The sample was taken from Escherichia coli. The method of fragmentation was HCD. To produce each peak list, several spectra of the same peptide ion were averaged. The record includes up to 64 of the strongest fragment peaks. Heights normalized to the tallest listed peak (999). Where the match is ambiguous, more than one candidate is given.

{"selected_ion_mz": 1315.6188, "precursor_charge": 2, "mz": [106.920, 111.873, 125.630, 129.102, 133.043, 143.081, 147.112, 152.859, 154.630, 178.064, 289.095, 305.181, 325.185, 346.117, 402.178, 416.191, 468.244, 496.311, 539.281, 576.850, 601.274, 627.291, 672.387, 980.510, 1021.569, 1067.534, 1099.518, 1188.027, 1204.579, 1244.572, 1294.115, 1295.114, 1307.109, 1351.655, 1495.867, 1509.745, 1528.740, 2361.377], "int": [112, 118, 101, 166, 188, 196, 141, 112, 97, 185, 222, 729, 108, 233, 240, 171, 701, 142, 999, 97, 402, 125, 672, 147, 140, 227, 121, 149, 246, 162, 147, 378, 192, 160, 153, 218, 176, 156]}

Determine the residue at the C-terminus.
K = lysine.

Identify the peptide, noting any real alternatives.
(+43.01)-VIC(+57.02)QGFTGSQGTFHSEQAIAYGTK (0.99)

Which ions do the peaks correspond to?
129.102: y1-H2O, 133.043: C(cam) immonium, 143.081: b1, 147.112: y1, 289.095: C(+57.02)Q internal, 305.181: y3, 346.117: C(+57.02)QG internal, 402.178: IC(+57.02)Q internal, 416.191: b3, 468.244: y4, 539.281: y5, 601.274: b5, 980.510: y9, 1067.534: y10, 1099.518: y21-NH3 2+, 1188.027: y22 2+, 1204.579: y11, 1244.572: y23 2+, 1307.109: precursor-NH3 2+, 1351.655: y12, 1509.745: y14

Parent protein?
Succinate--CoA ligase [ADP-forming] subunit alpha (sucD, P0AGE9), residues 11 to 34.

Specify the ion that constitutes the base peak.
For m/z 539.281, the assignment is y5: the last 5 residues (AYGTK), charge 1+.